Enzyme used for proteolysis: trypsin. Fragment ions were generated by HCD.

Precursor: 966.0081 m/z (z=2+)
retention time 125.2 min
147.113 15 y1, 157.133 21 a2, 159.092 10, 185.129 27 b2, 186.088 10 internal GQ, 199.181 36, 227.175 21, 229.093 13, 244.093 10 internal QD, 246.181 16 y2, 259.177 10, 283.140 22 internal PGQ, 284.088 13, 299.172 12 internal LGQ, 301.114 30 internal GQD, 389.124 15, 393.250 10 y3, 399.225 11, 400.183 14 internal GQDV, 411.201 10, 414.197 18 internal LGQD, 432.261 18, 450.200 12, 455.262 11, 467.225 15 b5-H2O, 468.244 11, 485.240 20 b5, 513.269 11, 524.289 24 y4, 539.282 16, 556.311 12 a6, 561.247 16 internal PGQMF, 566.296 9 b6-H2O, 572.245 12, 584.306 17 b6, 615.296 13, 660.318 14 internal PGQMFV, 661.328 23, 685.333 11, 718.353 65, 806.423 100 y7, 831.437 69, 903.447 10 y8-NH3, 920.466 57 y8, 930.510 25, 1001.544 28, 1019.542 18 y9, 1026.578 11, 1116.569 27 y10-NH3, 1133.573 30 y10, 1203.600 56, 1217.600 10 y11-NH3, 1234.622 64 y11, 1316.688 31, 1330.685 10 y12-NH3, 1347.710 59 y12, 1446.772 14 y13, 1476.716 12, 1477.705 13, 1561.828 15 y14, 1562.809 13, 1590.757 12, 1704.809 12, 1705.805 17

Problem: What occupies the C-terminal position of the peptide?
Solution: Lysine, symbol K.

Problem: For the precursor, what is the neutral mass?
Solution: The value is 1930.002 Da, the product of (m/z − 1.00728) and 2.

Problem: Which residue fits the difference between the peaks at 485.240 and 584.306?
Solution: Gap of 99.066 observed, consistent with residue mass 99.068 for valine (V).

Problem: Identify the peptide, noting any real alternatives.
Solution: ALGQDVLTNVNPGQMFVK [99%]

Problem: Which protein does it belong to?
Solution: Signal recognition particle protein (srp54, Q6ML93, Bdellovibrio bacteriovorus), residues 66 to 83.

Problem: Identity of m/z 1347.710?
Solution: m/z: 1347.710 | Ion: y12 | Description: the last 12 residues (LTNVNPGQMFVK), charge 1+